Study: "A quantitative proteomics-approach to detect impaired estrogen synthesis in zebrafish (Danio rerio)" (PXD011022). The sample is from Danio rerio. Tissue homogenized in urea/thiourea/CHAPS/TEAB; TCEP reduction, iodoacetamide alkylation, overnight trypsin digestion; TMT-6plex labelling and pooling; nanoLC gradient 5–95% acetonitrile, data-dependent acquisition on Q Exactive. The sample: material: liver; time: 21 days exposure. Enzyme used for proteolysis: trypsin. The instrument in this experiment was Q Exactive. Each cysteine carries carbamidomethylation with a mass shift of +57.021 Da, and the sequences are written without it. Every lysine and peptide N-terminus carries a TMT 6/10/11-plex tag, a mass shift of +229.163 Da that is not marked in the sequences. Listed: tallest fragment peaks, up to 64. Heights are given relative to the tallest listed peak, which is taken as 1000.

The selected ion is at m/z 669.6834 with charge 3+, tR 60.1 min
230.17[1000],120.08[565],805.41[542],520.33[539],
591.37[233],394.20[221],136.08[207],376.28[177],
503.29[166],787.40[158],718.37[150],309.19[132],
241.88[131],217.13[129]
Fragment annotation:
376.28 → y1
520.33 → y3
591.37 → y4
503.29 → b2
718.37 → b4
805.41 → b5
787.40 → b5-18
120.08 → imm F
136.08 → imm Y
230.17 → cleaved tag
Ranked matches:
- ICSQSPFFGYAGSK (0.90)
Calculated mass: 2006.0337 Da
Precursor error: -2.7 ppm
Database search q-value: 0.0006
From protein: long-chain-fatty-acid--CoA ligase (slc27a6, A0A8M1NBM6)
Protein positions: 427-440
Protein's organism: Danio rerio
Precursor neutral mass: 2006.028 Da